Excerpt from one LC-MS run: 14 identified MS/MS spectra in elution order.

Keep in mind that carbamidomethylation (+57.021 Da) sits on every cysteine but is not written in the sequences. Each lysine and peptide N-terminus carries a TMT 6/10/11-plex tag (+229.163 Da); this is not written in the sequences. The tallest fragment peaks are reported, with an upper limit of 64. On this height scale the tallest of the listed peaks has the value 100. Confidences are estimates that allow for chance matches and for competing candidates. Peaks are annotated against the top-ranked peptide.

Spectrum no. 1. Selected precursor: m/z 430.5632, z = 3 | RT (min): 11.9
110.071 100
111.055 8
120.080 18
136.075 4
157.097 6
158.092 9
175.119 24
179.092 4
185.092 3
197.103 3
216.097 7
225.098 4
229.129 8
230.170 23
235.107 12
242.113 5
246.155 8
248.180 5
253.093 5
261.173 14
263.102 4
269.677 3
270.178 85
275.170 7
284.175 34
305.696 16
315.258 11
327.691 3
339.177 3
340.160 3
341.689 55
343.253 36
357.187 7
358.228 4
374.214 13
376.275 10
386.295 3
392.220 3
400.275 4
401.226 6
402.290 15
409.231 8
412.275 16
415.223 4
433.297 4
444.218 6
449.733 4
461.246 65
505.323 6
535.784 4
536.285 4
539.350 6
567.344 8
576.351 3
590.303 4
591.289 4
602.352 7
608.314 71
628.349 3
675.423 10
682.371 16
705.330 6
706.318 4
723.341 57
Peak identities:
y(1): 175.119
y(2): 246.155
y(3): 374.214
y(4): 461.246
y(5): 608.314
y(6): 723.341
b(1): 343.253
b(3): 567.344
b(3)++: 284.175
b(4): 682.371
b(4)++: 341.689
b(5)++: 415.223
y(1)-NH3: 158.092
y(2)-NH3: 229.129
y(3)-NH3: 357.187
y(4)-NH3: 444.218
y(5)-H2O: 590.303
y(5)-NH3: 591.289
y(6)-H2O: 705.330
y(6)-NH3: 706.318
b(2)-H2O: 412.275
b(3)-H2O++: 275.170
b(6)-H2O++: 449.733
a(1): 315.258
a(2): 402.290
a(3): 539.350
internal SH-CO: 197.103
internal SQ: 216.097
internal SH: 225.098
internal FS: 235.107
internal HD: 253.093
internal DF: 263.102
imm(H): 110.071
imm(F): 120.080
whole tag: 230.170
Proposed sequence: LSHDFSQAR (prob. 0.99)
Matched intensity: 74%; Backbone bonds with an ion: 7 of 8; Protein's organism: Chaetomium thermophilum

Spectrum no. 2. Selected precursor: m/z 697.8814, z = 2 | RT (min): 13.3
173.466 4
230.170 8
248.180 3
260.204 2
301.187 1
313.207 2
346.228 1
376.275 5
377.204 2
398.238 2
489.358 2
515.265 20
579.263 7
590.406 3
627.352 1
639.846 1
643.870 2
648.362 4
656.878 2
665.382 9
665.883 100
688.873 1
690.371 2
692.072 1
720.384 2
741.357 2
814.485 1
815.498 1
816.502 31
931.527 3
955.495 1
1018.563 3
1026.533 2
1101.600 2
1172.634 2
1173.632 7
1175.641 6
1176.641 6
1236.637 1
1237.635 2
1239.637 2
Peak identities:
y(1): 376.275
y(2): 489.358
y(3): 590.406
y(5): 816.502
y(6): 931.527
y(7): 1018.563
b(1): 377.204
b(3): 579.263
b(3)-CH4SO: 515.265
b(5)-CH4SO: 741.357
b(7)-CH4SO: 955.495
parent-CH4SO++: 665.883
parent-H2O++: 688.873
whole tag: 230.170
Proposed sequence: M(ox)SDPETLK (prob. 0.99)
Matched intensity: 72%; Backbone bonds with an ion: 6 of 7; Protein's organism: Chaetomium thermophilum

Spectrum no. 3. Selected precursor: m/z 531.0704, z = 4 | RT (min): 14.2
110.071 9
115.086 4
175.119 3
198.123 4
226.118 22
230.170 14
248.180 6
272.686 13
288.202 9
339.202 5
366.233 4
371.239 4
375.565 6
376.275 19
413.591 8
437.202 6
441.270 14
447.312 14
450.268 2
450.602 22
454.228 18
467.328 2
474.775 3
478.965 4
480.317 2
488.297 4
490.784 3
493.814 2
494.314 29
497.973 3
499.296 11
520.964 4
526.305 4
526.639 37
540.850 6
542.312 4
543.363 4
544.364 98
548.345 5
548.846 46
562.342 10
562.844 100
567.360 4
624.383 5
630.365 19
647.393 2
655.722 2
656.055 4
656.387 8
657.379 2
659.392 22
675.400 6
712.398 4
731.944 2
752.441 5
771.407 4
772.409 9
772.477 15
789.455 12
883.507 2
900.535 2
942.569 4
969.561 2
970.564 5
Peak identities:
y(1): 376.275
y(2): 447.312
y(3): 544.364
y(3)++: 272.686
y(4): 659.392
y(5): 772.477
y(6): 900.535
y(7)++: 499.296
y(9)+++: 497.973
b(4): 630.365
b(5)++: 494.314
b(6)++: 562.844
b(6)+++: 375.565
b(8)++: 675.400
b(8)+++: 450.602
b(9)++: 731.944
b(9)+++: 488.297
b(10)++: 789.455
b(10)+++: 526.639
y(6)-NH3: 883.507
y(7)-NH3++: 490.784
internal PQ-CO: 198.123
internal PQ: 226.118
internal PQL: 339.202
internal PQLD: 454.228
imm(H): 110.071
whole tag: 230.170
Proposed sequence: ATLDKHPQLDPAK (prob. 0.99)
Matched intensity: 70%; Backbone bonds with an ion: 9 of 12; Protein's organism: Chaetomium thermophilum

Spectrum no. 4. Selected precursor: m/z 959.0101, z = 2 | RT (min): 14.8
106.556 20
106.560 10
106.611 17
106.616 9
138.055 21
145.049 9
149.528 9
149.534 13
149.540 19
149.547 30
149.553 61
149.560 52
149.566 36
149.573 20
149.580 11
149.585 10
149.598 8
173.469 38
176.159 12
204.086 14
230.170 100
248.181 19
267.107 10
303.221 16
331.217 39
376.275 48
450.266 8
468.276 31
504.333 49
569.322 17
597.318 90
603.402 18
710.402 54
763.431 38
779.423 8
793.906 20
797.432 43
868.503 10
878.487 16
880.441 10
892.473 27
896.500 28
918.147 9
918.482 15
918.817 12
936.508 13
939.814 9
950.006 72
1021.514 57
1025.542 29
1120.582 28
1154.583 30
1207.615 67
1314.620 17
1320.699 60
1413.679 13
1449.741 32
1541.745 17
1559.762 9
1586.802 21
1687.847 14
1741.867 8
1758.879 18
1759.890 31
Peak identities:
y(1): 376.275
y(2): 504.333
y(3): 603.402
y(4): 763.431
y(5): 892.473
y(6): 1021.514
y(7): 1120.582
y(8): 1207.615
y(9): 1320.699
y(10): 1449.741
y(11): 1586.802
y(11)++: 793.906
b(1): 331.217
b(2): 468.276
b(3): 597.318
b(4): 710.402
b(5): 797.432
b(6): 896.500
b(7): 1025.542
b(8): 1154.583
b(9): 1314.620
b(10): 1413.679
b(11): 1541.745
b(2)-H2O: 450.266
b(5)-H2O: 779.423
b(6)-H2O: 878.487
a(1): 303.221
a(3): 569.322
a(6): 868.503
parent-H2O++: 950.006
internal HE: 267.107
whole tag: 230.170
Proposed sequence: THELSVEECVQK (prob. 0.99)
Matched intensity: 66%; Backbone bonds with an ion: 11 of 11; Protein's organism: Chaetomium thermophilum

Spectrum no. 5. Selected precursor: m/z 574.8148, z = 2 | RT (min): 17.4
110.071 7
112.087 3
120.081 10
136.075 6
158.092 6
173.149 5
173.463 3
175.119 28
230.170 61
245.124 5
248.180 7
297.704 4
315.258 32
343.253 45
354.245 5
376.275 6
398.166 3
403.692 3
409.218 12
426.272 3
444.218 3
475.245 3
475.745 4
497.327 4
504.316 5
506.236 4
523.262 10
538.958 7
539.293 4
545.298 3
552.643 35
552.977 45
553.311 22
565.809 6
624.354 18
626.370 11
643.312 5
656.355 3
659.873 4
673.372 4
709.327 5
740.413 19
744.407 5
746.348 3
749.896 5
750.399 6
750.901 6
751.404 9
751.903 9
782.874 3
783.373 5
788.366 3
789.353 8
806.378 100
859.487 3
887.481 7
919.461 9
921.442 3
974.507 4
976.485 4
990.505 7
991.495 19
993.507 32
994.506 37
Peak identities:
y(1): 175.119
y(3): 409.218
y(4): 523.262
y(6): 709.327
y(7): 806.378
y(7)++: 403.692
b(1): 343.253
b(3): 497.327
b(4): 626.370
b(5): 740.413
b(6): 887.481
b(7): 974.507
y(1)-NH3: 158.092
y(2)-NH3: 245.124
y(4)-NH3: 506.236
y(7)-H2O: 788.366
y(7)-NH3: 789.353
a(1): 315.258
a(6): 859.487
parent-H2O++: 565.809
internal PGEN: 398.166
imm(R-NH3): 112.087
imm(F): 120.081
whole tag: 230.170
Proposed sequence: LPGENFSR (prob. 0.99)
Matched intensity: 51%; Backbone bonds with an ion: 7 of 7; Protein's organism: Chaetomium thermophilum

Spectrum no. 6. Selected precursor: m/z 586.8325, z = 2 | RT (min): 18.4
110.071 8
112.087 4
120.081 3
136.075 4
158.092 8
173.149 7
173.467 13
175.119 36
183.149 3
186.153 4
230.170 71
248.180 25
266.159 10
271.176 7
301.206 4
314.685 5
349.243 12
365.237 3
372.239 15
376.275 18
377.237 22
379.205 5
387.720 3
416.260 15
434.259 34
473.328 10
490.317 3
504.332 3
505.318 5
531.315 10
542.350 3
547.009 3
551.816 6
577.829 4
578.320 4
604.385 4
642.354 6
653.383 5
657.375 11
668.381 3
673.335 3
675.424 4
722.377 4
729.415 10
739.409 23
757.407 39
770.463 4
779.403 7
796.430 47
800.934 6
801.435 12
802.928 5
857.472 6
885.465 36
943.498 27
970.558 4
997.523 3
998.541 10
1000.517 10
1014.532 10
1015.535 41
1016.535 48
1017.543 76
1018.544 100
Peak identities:
y(1): 175.119
y(3): 416.260
y(5): 642.354
y(6): 739.409
y(7): 796.430
b(1): 377.237
b(2): 434.259
b(3): 531.315
b(5): 757.407
b(6): 885.465
b(7): 998.541
y(1)-NH3: 158.092
y(2)-NH3: 271.176
y(6)-NH3: 722.377
y(7)-NH3: 779.403
a(1): 349.243
a(5): 729.415
a(6): 857.472
a(7): 970.558
parent-H2O++: 577.829
parent-NH3++: 578.320
imm(R-NH3): 112.087
imm(F): 120.081
whole tag: 230.170
Proposed sequence: FGPPEQIR (prob. 0.99)
Matched intensity: 44%; Backbone bonds with an ion: 6 of 7; Protein's organism: Chaetomium thermophilum

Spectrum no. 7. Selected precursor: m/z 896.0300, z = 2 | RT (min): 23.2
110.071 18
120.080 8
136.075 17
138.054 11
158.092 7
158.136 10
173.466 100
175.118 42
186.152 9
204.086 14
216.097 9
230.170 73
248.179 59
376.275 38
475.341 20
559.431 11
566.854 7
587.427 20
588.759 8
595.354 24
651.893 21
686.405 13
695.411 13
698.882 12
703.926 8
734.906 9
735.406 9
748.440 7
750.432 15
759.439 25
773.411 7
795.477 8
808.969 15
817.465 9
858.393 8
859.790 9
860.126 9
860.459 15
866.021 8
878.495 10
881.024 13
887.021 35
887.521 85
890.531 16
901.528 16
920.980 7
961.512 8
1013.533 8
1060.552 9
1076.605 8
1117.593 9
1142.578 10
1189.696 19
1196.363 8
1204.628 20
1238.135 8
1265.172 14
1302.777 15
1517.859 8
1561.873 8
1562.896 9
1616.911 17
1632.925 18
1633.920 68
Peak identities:
y(1): 175.118
y(7): 901.528
y(9): 1117.593
y(10): 1204.628
b(1): 587.427
b(4): 890.531
b(5): 1076.605
b(6): 1189.696
b(6)++: 595.354
b(7): 1302.777
b(7)++: 651.893
b(8)++: 695.411
b(9): 1517.859
b(9)++: 759.439
b(10): 1616.911
b(10)++: 808.969
y(1)-NH3: 158.092
y(8)-NH3: 1013.533
b(8)-H2O++: 686.405
b(9)-H2O++: 750.432
a(1): 559.431
parent-H2O++: 887.021
parent-NH3++: 887.521
whole tag: 230.170
Proposed sequence: KSSEWLLSQVR (prob. 0.99)
Matched intensity: 46%; Backbone bonds with an ion: 9 of 10; Protein's organism: Chaetomium thermophilum

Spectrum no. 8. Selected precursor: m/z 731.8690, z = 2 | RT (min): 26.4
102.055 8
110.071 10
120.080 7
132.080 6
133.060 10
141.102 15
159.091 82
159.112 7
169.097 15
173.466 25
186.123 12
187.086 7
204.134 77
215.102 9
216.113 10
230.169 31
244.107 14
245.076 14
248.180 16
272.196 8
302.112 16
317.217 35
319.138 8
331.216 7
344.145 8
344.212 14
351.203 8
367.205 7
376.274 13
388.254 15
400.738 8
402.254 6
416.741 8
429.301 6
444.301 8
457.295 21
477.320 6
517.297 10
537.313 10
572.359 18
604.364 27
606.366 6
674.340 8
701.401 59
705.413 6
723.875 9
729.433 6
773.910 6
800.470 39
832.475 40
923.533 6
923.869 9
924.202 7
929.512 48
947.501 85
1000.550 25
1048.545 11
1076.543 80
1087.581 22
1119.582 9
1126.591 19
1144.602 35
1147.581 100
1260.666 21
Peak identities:
y(1): 133.060
y(2): 319.138
b(1): 331.216
b(2): 444.301
b(3): 572.359
b(4): 701.401
b(5): 800.470
b(6): 929.512
b(7): 1000.550
b(8): 1087.581
b(9): 1144.602
y(2)-NH3: 302.112
b(9)-H2O: 1126.591
imm(E): 102.055
imm(W): 159.091
whole tag: 230.169
Proposed sequence: TLQEVEASGWN (prob. 0.99)
Matched intensity: 33%; Backbone bonds with an ion: 10 of 10; Protein's organism: Chaetomium thermophilum

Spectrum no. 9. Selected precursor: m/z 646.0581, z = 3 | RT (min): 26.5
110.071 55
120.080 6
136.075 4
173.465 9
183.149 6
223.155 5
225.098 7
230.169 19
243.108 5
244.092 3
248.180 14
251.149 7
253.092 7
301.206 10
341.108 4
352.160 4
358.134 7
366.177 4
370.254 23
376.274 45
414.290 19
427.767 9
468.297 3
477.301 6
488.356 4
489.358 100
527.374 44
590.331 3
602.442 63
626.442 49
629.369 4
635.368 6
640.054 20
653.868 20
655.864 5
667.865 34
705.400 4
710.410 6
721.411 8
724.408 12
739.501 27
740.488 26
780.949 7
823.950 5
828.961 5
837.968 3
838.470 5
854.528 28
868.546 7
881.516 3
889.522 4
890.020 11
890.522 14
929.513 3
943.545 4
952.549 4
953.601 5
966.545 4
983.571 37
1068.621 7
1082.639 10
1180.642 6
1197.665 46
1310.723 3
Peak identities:
y(1): 376.274
y(2): 489.358
y(3): 602.442
y(4): 739.501
y(4)++: 370.254
y(5): 854.528
y(5)++: 427.767
y(6): 953.601
y(6)++: 477.301
y(7): 1068.621
y(9): 1310.723
y(9)++: 655.864
y(10)++: 705.400
b(1): 301.206
b(2): 414.290
b(3): 527.374
b(4): 626.442
b(5): 740.488
b(6): 868.546
b(7): 983.571
b(8): 1082.639
b(9): 1197.665
b(10)++: 667.865
b(11)++: 724.408
b(12)++: 780.949
y(6)-H2O++: 468.297
y(8)-NH3++: 590.331
b(7)-NH3: 966.545
b(9)-NH3: 1180.642
parent-H2O+++: 640.054
internal HL-CO: 223.155
internal DH-CO: 225.098
internal NQ: 243.108
internal QD: 244.092
internal HL: 251.149
internal DH: 253.092
internal VDH: 352.160
internal NQD: 358.134
internal DHL: 366.177
imm(H): 110.071
whole tag: 230.169
Proposed sequence: AILVNQDVDHLLK (prob. 0.99)
Matched intensity: 84%; Backbone bonds with an ion: 12 of 12; Protein's organism: Chaetomium thermophilum

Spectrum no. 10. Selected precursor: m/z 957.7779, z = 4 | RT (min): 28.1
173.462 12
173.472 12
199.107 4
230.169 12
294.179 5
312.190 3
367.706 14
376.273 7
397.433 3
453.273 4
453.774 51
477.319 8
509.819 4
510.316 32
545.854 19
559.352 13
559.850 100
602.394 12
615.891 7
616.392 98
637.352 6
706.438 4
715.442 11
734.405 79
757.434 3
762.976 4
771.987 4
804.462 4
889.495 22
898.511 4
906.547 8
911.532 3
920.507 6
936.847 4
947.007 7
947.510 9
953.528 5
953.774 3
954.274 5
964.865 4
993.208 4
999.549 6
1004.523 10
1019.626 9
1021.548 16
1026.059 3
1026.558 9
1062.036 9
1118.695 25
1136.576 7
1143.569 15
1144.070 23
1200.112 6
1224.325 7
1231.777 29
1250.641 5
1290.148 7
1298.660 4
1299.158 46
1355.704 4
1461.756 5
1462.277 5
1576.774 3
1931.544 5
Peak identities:
y(1): 376.273
y(2): 477.319
y(3): 637.352
y(4): 734.405
y(4)++: 367.706
y(6): 920.507
y(7): 1021.548
y(8): 1136.576
y(12)++: 889.495
y(13)++: 947.007
y(14)++: 1004.523
y(15)++: 1062.036
y(16)++: 1143.569
y(17)++: 1200.112
y(18)++: 1250.641
y(19)++: 1299.158
y(20)++: 1355.704
b(4): 906.547
b(4)++: 453.774
b(5): 1019.626
b(5)++: 510.316
b(6): 1118.695
b(6)++: 559.850
b(7): 1231.777
b(7)++: 616.392
b(9)++: 715.442
b(10)++: 771.987
b(14)++: 1026.059
y(19)-H2O++: 1290.148
b(9)-H2O++: 706.438
b(10)-H2O++: 762.976
internal PT: 199.107
internal IPT-H2O: 294.179
internal IPT: 312.190
whole tag: 230.169
y(13)++ M+1: 947.510
y(16)++ M+1: 1144.070
Proposed sequence: FKGDIVIPTLYDDDGNKIDTSVPCTK (prob. 0.99)
Matched intensity: 81%; Backbone bonds with an ion: 18 of 25; Protein's organism: Chaetomium thermophilum

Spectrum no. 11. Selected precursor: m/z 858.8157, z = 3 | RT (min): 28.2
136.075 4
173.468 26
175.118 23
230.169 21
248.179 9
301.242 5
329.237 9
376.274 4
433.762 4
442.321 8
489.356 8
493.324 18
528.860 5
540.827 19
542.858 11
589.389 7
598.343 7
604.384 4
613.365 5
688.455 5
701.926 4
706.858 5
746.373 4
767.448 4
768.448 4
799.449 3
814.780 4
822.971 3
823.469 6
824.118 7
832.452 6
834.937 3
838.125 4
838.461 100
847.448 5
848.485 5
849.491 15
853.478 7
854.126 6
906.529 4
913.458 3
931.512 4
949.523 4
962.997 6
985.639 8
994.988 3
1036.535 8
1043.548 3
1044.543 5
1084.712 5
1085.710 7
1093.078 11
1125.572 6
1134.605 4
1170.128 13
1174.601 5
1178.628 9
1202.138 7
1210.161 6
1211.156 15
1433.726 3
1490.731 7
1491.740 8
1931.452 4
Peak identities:
y(2): 489.356
y(3): 604.384
y(4): 767.448
y(6): 1044.543
y(10): 1490.731
b(5): 985.639
b(5)++: 493.324
b(6): 1084.712
b(6)++: 542.858
b(11)++: 822.971
b(14)++: 1043.548
imm(Y): 136.075
whole tag: 230.169
y(10) M+1: 1491.740
Proposed sequence: GLKVEVPGYENYYDKL (prob. 0.90)
Matched intensity: 20%; Backbone bonds with an ion: 7 of 15; Protein's organism: Chaetomium thermophilum

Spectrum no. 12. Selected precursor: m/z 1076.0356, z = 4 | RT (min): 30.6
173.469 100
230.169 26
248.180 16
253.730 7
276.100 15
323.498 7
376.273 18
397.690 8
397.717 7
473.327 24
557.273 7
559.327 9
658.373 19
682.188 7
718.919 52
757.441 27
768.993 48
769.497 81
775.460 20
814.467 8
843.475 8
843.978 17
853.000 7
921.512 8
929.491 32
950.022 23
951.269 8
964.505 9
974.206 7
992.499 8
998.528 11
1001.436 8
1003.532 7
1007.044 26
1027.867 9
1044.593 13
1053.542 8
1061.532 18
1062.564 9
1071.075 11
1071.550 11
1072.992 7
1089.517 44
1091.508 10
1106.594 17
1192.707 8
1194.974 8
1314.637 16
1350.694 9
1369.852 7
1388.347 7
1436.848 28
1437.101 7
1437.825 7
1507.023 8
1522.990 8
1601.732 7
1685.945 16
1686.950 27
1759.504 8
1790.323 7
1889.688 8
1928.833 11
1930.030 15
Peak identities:
y(1): 376.273
y(2): 473.327
y(6): 1192.707
y(8)++: 718.919
y(9)++: 775.460
y(11)++: 921.512
y(12)++: 950.022
y(13)++: 1007.044
y(14)++: 1071.075
y(15)++: 1106.594
y(19)++: 1350.694
y(24)+++: 1071.550
b(3): 658.373
b(4): 757.441
b(5): 814.467
b(6): 929.491
b(7): 1089.517
b(9): 1314.637
b(12): 1601.732
y(13)-NH3++: 998.528
y(14)-NH3++: 1062.564
a(7): 1061.532
internal PFCTTK: 964.505
whole tag: 230.169
Proposed sequence: WELVGDCPQGTECTNLAQNGYELPFCTTKPK (prob. 0.99)
Matched intensity: 43%; Backbone bonds with an ion: 17 of 30; Protein's organism: Chaetomium thermophilum

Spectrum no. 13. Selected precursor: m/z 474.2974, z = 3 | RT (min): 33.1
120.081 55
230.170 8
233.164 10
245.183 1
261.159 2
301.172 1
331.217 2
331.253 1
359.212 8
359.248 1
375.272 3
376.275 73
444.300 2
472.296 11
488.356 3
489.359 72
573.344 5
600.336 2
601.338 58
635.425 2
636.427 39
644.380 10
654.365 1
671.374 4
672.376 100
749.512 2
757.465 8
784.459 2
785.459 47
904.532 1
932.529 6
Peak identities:
y(1): 376.275
y(2): 489.359
y(2)++: 245.183
y(3): 636.427
y(4): 749.512
b(1): 359.212
b(2): 472.296
b(3): 601.338
b(4): 672.376
b(5): 785.459
b(6): 932.529
y(1)-NH3: 359.248
b(4)-H2O: 654.365
a(1): 331.217
a(2): 444.300
a(3): 573.344
a(4): 644.380
a(5): 757.465
a(6): 904.532
internal LF-CO: 233.164
internal LF: 261.159
imm(F): 120.081
whole tag: 230.170
Proposed sequence: ELEALFLK (prob. 0.99)
Matched intensity: 97%; Backbone bonds with an ion: 7 of 7; Protein's organism: Chaetomium thermophilum

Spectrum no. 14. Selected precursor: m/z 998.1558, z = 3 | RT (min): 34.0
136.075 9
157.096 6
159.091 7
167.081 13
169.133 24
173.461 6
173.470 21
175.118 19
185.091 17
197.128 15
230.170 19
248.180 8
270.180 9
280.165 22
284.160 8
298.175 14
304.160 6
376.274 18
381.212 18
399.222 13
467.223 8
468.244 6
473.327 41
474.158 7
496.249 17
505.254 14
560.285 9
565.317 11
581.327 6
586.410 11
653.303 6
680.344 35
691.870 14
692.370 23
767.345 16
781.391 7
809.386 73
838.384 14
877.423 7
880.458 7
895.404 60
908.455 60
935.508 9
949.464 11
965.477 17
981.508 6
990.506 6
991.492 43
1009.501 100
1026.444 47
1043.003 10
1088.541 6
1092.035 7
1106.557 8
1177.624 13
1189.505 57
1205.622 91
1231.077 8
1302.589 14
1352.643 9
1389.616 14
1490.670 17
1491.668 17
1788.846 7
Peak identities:
y(1): 175.118
y(2): 304.160
y(3): 467.223
y(4): 653.303
y(5): 767.345
y(6): 838.384
y(7): 895.404
y(8): 1026.444
y(9): 1189.505
y(10): 1302.589
y(11): 1389.616
y(12): 1490.670
y(18)++: 1043.003
b(3): 565.317
b(4): 680.344
b(5): 809.386
b(6): 908.455
b(7): 1009.501
b(8): 1106.557
b(9): 1205.622
b(7)-H2O: 991.492
b(8)-H2O: 1088.541
a(5): 781.391
a(6): 880.458
a(7): 981.508
a(9): 1177.624
internal PS-CO: 157.096
internal PS-H2O: 167.081
internal PV-CO: 169.133
internal PS: 185.091
internal PV: 197.128
internal VTP-H2O: 280.165
internal VPS: 284.160
internal VTP: 298.175
internal PVPS: 381.212
internal PSIT: 399.222
imm(Y): 136.075
imm(W): 159.091
whole tag: 230.170
y(12) M+1: 1491.668
Proposed sequence: TYADEVTPVPSITSLYMGANWYER (prob. 0.99)
Matched intensity: 76%; Backbone bonds with an ion: 19 of 23; Protein's organism: Chaetomium thermophilum

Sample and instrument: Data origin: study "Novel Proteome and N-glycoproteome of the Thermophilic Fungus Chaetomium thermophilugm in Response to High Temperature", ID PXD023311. The sample was sourced from Thermochaetoides thermophila. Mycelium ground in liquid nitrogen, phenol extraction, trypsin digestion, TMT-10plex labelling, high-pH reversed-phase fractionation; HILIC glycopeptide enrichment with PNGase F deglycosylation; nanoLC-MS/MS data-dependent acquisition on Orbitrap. Experimental condition: strain: CGMCC 3.17990; material: mycelium; medium: CCM medium; time: 3 days growth; temperature: 30, 50 and 55 °C mixed in one TMT set; fraction: 7. Digest: trypsin. Fragmentation by HCD; spectra measured on Q Exactive Plus.